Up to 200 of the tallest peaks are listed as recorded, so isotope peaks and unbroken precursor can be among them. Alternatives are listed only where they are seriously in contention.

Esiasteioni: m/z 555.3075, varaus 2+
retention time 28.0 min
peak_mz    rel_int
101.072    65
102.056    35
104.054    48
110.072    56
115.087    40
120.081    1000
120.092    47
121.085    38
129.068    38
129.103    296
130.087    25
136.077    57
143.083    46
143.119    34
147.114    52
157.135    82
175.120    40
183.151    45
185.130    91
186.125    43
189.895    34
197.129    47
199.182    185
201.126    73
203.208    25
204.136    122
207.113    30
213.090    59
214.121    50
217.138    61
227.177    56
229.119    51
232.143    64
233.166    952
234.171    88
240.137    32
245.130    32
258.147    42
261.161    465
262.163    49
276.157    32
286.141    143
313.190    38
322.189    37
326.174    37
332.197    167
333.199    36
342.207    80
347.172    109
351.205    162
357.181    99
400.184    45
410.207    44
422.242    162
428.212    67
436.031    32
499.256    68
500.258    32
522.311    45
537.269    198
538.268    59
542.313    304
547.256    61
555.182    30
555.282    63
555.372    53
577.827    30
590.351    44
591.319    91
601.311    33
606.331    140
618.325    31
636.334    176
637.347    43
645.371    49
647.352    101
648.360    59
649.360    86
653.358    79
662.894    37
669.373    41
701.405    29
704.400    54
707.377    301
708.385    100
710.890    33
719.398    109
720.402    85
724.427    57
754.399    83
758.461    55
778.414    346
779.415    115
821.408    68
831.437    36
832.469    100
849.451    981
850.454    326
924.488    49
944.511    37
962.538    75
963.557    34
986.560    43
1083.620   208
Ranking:
* FLAAAVDAFGK (99%)
Mods: none
Mass error: +7.9 ppm
Explained intensity: 62%
Cleavages seen: 10 of 10
Source protein: Aldehyde dehydrogenase B (DEACI_0771, A0A8S0WW96)
Residues: 302-312
Species: Acididesulfobacillus acetoxydans
Measured neutral mass: 1108.600 Da
Order not shown by the fragments: none
Annotation: 147.114 is y1 +K | 204.136 is y2 +G | 351.205 is y3 +F | 422.242 is y4 +A | 537.269 is y5 +D | 636.334 is y6 +V | 707.377 is y7 +A | 778.414 is y8 +A | 849.451 is y9 +A | 962.538 is y10 +L | 261.161 is b2 +FL | 332.197 is b3 +A | 129.103 is y1-H2O | 130.087 is y1-NH3 | 186.125 is y2-H2O | 618.325 is y6-H2O | 831.437 is y9-H2O | 233.166 is a2 | 115.087 is internal AA-CO | 143.083 is internal AA | 157.135 is internal LA-CO | 185.130 is internal LA | 214.121 is internal AAA | 286.141 is internal AVD | 313.190 is internal AAAV | 357.181 is internal AAVD | 120.081 is imm F | 121.085 is imm F isotope | 234.171 is a2 isotope | 262.163 is b2 isotope | 333.199 is b3 isotope | 538.268 is y5 isotope | 708.385 is y7 isotope | 779.415 is y8 isotope | 850.454 is y9 isotope
Looks chimeric with: LLDLGAPDIIVRNEK (3+), giving 227.177 is b2 | 276.157 is y2 | 342.207 is b3 | 645.371 is y5 | 758.461 is y6 | 1083.620 is y9

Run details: The sample originates from Acididesulfobacillus acetoxydans. The sample was digested using trypsin. The instrument was Orbitrap Exploris 480, and the fragmentation method was HCD.